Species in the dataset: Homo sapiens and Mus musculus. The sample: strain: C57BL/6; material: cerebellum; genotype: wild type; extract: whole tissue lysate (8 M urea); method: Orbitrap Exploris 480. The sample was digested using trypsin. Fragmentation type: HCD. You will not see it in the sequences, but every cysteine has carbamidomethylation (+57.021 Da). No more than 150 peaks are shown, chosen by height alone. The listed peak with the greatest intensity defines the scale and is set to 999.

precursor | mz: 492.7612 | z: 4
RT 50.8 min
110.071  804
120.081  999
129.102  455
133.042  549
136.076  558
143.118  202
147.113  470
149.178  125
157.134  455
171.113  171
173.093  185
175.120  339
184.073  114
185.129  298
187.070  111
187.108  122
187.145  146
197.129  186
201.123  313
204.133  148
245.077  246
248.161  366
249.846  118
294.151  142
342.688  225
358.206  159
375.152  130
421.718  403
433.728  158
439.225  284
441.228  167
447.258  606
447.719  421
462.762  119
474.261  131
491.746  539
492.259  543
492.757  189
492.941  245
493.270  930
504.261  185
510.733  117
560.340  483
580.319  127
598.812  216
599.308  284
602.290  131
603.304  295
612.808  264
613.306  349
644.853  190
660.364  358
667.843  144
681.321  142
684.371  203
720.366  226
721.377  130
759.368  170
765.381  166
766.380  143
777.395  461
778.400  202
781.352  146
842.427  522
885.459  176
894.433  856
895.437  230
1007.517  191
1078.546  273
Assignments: 147.113 = y1, 248.161 = y2, 447.258 = y4, 560.340 = y5, 720.366 = y6, 777.395 = y7, 580.319 = b5, 765.381 = b7, 894.433 = b8, 447.719 = b8²⁺, 1007.517 = b9, 504.261 = b9²⁺, 1078.546 = b10, 129.102 = y1-H2O, 358.206 = y3-H2O, 197.129 = b2-H2O, 187.145 = a2, 110.071 = imm(H), 133.042 = imm(C(cam)), 766.380 = b7 13C, 778.400 = y7 13C, 895.437 = b8 13C
Putative peptide: LTVHEGQELALGCLAQTK - confident
Monoisotopic mass: 1967.0146 Da | Precursor error: +0.5 ppm | Bond coverage: 11 of 17 | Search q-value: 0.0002 | From protein: Immunoglobulin superfamily member 8 (Igsf8, Q8R366) | Position in protein: 172-189 | Protein's organism: Mus musculus | Neutral mass: 1967.016 Da | Order not fixed by the main ion series: L1-E5, G6-Q7, A15-Q16